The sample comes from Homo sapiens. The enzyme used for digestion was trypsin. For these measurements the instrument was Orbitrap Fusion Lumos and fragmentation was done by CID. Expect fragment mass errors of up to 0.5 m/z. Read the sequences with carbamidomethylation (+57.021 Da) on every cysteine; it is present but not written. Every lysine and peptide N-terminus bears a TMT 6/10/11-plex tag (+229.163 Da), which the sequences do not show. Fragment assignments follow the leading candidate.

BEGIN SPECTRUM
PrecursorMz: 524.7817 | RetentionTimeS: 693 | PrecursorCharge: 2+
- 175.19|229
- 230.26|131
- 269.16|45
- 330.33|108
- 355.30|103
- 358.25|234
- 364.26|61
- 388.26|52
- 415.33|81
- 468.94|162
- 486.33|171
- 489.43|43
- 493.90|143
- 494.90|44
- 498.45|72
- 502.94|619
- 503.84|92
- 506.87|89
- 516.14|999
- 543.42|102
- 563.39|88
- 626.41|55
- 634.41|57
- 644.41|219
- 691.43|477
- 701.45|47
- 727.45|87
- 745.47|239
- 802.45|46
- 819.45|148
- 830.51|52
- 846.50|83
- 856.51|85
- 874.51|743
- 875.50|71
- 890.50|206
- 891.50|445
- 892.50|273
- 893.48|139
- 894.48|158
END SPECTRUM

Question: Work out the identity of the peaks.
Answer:
m/z 175.19: y1
m/z 330.33: a1
m/z 358.25: b1
m/z 388.26: y3-NH3
m/z 415.33: b2
m/z 486.33: b3
m/z 489.43: y4-NH3
m/z 516.14: parent-H2O^2
m/z 543.42: b4
m/z 563.39: y5
m/z 626.41: b5-H2O
m/z 634.41: y6
m/z 644.41: b5
m/z 691.43: y7
m/z 727.45: b6-H2O
m/z 745.47: b6
m/z 846.50: a7
m/z 856.51: b7-H2O
m/z 874.51: b7
m/z 875.50: b7 13C

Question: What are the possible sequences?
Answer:
#1 QGAGTTER: high

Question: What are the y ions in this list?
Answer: y1, y5, y6 and y7.

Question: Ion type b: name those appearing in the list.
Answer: b1, b2, b3, b4, b5, b6 and b7.

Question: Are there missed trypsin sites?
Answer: The peptide contains none.